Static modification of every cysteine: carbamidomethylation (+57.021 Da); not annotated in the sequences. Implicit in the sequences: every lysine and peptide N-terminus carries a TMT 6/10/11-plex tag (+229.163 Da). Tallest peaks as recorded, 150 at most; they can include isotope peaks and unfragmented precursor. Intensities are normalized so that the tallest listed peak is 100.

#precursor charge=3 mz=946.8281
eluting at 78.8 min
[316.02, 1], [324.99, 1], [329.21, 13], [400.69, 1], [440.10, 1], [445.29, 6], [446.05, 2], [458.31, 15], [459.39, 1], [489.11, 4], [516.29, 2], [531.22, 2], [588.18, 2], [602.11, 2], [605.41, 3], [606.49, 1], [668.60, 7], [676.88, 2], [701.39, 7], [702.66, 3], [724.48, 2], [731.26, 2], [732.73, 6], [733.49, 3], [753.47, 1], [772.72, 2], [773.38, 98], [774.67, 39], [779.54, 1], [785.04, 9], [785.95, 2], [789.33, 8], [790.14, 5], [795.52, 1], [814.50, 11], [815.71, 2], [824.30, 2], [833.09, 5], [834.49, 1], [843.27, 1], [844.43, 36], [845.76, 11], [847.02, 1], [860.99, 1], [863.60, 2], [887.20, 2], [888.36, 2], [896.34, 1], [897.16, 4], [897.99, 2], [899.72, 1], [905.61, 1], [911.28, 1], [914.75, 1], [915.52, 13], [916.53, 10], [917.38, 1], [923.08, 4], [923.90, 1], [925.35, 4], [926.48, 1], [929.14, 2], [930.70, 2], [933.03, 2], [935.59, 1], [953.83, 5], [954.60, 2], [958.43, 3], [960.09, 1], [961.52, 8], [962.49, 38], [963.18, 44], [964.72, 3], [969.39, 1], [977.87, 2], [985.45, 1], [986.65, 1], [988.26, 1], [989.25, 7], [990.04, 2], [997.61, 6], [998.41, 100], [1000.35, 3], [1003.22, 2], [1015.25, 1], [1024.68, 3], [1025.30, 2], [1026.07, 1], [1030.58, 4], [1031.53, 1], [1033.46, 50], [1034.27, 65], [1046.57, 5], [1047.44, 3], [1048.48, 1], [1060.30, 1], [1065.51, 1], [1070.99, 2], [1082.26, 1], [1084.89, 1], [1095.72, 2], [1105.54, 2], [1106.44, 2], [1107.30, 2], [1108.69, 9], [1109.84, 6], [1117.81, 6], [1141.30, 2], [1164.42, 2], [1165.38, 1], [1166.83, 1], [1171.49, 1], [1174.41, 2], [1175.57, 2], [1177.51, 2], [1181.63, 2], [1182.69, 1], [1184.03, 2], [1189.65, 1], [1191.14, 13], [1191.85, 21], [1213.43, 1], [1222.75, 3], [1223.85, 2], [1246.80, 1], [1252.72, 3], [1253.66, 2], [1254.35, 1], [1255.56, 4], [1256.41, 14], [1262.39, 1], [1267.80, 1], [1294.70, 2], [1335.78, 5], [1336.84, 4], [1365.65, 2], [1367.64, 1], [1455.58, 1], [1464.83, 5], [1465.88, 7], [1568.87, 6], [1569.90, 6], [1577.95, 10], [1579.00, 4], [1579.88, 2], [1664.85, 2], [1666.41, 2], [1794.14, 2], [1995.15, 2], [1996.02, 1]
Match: ATEGILFFNLELSQMAAPAFEPGR
Confidence in the match: 0.99
Other possibilities: none close
PTMs: only the fixed ones | Chemical formula: C127[13C]4H201N30[15N]O37S | Monoisotopic mass: 2837.4625 Da | Error: -0.0 ppm | Intensity explained: 51% | Bond coverage: 15 of 23 | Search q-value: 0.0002 | Protein's organism: Homo sapiens | Measured neutral mass: 2837.462 Da | Residues the ladder does not order: A1-I5, F8-N9, P18-A19, P22-R24
Annotated peaks: 998.41 = b16^2, 773.38 = y7, 1033.46 = b17^2, 962.49 = b15^2, 844.43 = y8, 458.31 = y4, 329.21 = y3, 1191.14 = b20^2, 915.52 = y9, 814.50 = b6, 1577.95 = b12, 916.53 = y9 isotope, 1108.69 = b8 or b19-H2O^2, 961.52 = b7, 701.39 = b5, 1335.78 = b10, 1464.83 = b11, 833.09 = b13^2, 1046.57 = y10, 1336.84 = b10 isotope, 1255.56 = b21^2, 1579.00 = b12 isotope, 897.16 = b14^2, 605.41 = y5, 1222.75 = b9, 1024.68 = b17-H2O^2, 1047.44 = y10 isotope, 1223.85 = b9 isotope, 459.39 = y4 isotope, 606.49 = y5 isotope

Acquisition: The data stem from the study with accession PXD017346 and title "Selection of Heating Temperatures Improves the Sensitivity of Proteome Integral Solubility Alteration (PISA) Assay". Species sampled: Homo sapiens. Digestion was done with trypsin. For these measurements the instrument was Orbitrap Fusion and fragmentation was done by CID. Fragment tolerance: 0.5 m/z.